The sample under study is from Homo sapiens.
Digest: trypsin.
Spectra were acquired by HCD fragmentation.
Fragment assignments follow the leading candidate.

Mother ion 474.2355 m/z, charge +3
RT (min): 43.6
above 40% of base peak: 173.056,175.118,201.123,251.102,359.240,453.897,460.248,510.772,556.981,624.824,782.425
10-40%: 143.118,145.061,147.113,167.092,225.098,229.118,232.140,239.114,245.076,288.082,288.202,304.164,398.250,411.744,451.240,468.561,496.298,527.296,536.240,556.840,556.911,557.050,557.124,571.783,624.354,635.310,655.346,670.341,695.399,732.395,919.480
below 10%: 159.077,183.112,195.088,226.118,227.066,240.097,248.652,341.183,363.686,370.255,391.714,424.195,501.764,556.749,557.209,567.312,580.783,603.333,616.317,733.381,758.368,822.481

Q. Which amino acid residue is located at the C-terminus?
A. Residue: arginine (R).

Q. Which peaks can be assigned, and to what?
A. 175.118 y1+ | 288.202 y2+ | 359.240 y3+ | 496.298 y4+ | 248.652 y4++ | 624.354 y5+ | 695.399 y6+ | 782.425 y7+ | 391.714 y7++ | 919.480 y8+ | 460.248 y8++ | 510.772 y9++ | 567.312 y10++ | 624.824 y11++ | 173.056 b1+ | 288.082 b2+ | 304.164 y5-NH3++ | 451.240 y8-H2O++ | 501.764 y9-H2O++ | 616.317 y11-NH3++ | 145.061 a1+ | 468.561 precursor-NH3+++ | 159.077 internal SA | 201.123 internal DI-CO | 225.098 internal HS | 229.118 internal DI | 239.114 internal TH | 424.195 internal HSAQ

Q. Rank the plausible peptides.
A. [Carbamyl]-EDITHSAQHALR
How sure: 99%